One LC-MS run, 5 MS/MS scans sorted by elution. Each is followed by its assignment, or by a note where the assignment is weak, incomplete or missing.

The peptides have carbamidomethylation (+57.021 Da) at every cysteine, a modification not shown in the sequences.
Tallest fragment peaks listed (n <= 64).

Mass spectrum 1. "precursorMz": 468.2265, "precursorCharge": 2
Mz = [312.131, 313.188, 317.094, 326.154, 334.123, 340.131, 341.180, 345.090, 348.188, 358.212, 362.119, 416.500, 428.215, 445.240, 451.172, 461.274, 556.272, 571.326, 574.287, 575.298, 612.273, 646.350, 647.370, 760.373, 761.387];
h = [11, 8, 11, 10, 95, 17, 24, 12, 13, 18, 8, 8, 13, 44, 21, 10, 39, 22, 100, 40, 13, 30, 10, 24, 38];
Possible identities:
1. SSDANLYR(+10.01) - 80%
2. anything else - 20%
Peaks accounted for: 348.188 is y2, 461.274 is y3, 646.350 is y5, 761.387 is y6

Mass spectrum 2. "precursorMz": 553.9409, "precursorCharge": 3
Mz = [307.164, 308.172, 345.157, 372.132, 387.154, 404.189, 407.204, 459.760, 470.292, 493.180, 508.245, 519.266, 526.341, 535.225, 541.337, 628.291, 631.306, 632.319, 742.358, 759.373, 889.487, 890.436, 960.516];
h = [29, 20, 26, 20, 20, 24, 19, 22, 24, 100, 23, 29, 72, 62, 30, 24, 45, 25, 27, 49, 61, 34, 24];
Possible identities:
1. SCHLAMAPNHAVVSR(+10.01) - 75%
2. anything else - 25%
Peaks accounted for: 470.292 is y4, 541.337 is y5, 889.487 is y8, 960.516 is y9

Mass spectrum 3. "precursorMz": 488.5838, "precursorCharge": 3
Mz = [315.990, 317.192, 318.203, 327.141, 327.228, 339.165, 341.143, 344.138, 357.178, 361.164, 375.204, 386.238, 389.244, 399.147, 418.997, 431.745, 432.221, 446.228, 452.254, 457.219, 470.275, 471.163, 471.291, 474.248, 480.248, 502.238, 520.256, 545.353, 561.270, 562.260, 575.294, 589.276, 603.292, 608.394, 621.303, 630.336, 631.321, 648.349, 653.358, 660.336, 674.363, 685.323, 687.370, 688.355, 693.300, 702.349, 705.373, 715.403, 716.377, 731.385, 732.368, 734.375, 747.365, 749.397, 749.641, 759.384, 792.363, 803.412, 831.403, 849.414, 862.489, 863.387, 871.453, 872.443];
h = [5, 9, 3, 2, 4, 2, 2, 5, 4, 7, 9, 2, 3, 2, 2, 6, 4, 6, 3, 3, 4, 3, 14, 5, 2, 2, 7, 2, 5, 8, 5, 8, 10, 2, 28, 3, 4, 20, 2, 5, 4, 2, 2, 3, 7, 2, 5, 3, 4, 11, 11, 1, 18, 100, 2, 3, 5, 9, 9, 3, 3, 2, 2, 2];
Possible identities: no peptide assigned

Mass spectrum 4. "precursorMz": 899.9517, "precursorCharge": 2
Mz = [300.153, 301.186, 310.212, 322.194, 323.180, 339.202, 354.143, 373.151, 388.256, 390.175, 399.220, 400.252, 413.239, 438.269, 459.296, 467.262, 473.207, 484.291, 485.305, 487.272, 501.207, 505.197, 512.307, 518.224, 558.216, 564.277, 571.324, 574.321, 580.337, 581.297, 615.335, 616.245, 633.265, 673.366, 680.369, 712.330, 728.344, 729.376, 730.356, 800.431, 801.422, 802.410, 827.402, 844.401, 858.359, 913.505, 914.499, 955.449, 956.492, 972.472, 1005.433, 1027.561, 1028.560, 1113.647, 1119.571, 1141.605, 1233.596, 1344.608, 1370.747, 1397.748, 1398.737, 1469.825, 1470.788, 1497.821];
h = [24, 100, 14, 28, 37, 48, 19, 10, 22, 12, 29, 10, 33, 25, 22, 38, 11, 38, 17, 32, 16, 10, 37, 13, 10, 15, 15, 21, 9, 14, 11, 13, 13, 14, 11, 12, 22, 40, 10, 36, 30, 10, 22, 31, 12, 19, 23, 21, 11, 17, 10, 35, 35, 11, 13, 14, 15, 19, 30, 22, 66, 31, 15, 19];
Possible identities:
1. VPLQQNFQDNQFQGK(+8.01) - 99%
Modifications: a heavy SILAC label on K15; Bond coverage: 9 of 14
Peaks accounted for: 310.212 is b3, 322.194 is y3-H2O, 323.180 is y3-NH3, 438.269 is b4, 487.272 is y4, 615.335 is y5, 680.369 is b6, 729.376 is y6, 844.401 is y7, 955.449 is y8-NH3, 972.472 is y8, 1233.596 is y10, 1344.608 is y11-NH3

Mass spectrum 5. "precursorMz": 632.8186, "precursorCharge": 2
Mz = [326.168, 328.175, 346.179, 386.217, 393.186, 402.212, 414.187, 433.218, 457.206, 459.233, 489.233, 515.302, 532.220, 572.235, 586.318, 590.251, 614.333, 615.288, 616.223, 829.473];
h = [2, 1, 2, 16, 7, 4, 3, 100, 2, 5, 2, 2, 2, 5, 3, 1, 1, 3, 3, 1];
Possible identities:
1. GTNYLADVFEK(+8.01) - 35%
2. anything else - 65%
Peaks accounted for: nothing assigned

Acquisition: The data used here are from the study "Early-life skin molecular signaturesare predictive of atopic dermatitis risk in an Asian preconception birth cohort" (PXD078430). Organism(s): Homo sapiens. A prospective birth cohort of infants with or without later atopic dermatitis was sampled with skin tape strips at week 1 and months 3, 6 and 18 to find early skin signatures that predict disease onset by 18 months. Antimicrobial peptides and other skin proteins were quantified by targeted LC-MS with heavy isotope-labelled standards. Conditions of this sample: material: skin tape strip (antecubital fossa); time: month 3. Enzyme: trypsin. MS/MS on Orbitrap Eclipse, fragmentation by HCD.